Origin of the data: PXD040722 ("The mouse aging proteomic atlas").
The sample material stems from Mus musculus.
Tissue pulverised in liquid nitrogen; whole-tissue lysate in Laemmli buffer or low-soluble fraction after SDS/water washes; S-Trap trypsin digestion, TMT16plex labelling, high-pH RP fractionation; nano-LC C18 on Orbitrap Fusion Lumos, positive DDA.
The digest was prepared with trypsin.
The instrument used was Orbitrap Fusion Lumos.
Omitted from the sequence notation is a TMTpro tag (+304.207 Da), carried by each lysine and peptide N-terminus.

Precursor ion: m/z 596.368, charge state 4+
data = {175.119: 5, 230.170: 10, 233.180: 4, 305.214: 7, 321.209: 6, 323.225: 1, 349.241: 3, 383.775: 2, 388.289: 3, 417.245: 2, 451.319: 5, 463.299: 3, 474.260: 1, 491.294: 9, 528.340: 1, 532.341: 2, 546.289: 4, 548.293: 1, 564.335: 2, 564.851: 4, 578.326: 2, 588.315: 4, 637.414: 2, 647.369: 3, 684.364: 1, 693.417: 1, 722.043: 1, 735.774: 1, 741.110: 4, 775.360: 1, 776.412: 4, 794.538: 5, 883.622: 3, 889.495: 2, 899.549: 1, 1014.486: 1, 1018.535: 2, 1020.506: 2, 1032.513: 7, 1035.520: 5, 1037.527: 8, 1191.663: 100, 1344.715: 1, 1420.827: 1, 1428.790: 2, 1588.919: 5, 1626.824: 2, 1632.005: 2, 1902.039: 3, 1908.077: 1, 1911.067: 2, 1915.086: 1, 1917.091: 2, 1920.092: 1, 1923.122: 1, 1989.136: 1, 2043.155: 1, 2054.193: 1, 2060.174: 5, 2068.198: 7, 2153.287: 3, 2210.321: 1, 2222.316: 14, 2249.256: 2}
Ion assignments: 451.319 y1+, 883.622 y2+, 528.340 y4++, 1420.827 y7+, 1588.919 y9+, 794.538 b2+, 532.341 b5++, 305.214 intact tag
Interpretation: GKPATYTGDKK
Estimated confidence: high
Modifications: only the fixed ones; Chemical formula: C83[13C]28H184N18[15N]8O29; Monoisotopic mass: 2381.4425 Da; Source protein: InaF motif containing 2 (Inafm2, A0A1L1STD6); Residues: 12-22; Organism: Mus musculus; Neutral mass: 2381.443 Da; Order taken from the database: G1-K2, P3-A4, Y6-T7, G8-D9